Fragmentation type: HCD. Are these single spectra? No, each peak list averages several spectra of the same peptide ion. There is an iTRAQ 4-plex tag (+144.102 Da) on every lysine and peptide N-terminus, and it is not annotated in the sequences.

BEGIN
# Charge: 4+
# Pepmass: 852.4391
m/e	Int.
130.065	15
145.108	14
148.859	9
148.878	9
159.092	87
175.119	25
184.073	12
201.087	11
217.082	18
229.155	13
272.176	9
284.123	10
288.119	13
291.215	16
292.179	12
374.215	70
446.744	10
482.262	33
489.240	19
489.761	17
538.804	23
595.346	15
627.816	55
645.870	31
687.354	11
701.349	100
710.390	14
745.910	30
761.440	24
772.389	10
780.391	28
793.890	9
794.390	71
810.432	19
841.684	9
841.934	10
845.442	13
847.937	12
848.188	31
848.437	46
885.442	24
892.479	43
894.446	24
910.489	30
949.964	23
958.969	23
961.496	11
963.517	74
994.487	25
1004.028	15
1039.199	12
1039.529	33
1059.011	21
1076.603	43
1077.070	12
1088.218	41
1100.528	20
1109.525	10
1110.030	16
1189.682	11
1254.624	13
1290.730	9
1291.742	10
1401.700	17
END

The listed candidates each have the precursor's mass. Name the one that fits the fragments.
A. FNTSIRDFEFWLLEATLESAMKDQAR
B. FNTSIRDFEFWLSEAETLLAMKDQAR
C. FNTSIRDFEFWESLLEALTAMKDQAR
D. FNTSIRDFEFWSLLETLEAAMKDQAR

FNTSIRDFEFWLSEAETLLAMKDQAR, listed as B.

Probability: 99%
Assigned peaks:
whole tag: 145.11
imm W: 159.09
y1: 175.12
int. EA: 201.09
int. SE: 217.08
int. SEA: 288.12
b1: 292.18
y3: 374.22
y6^2: 446.74
y7^2: 482.26
y4: 489.24
b7^2: 489.76
y8^2: 538.80
y9^2: 595.35
b9^2: 627.82
y10^2: 645.87
b10^2: 701.35
y11^2: 710.39
y12^2: 745.91
y5: 761.44
b11^2: 794.39
y13^2: 810.43
b12-18^2: 841.93
prec-18^4: 847.94
prec-17^4: 848.19
prec-17^4 iso1: 848.44
b13-18^2: 885.44
y6: 892.48
b13^2: 894.45
y15^2: 910.49
b14-18^2: 949.96
b14^2: 958.97
b7-17: 961.50
y7: 963.52
b15^2: 994.49
y25^3: 1039.20
y25^3 iso1: 1039.53
b16^2: 1059.01
y8: 1076.60
y17^2: 1077.07
b17-18^2: 1100.53
b17^2: 1109.53
b17^2 iso1: 1110.03
y9: 1189.68
b9: 1254.62
y10: 1290.73
y10 iso1: 1291.74
b10: 1401.70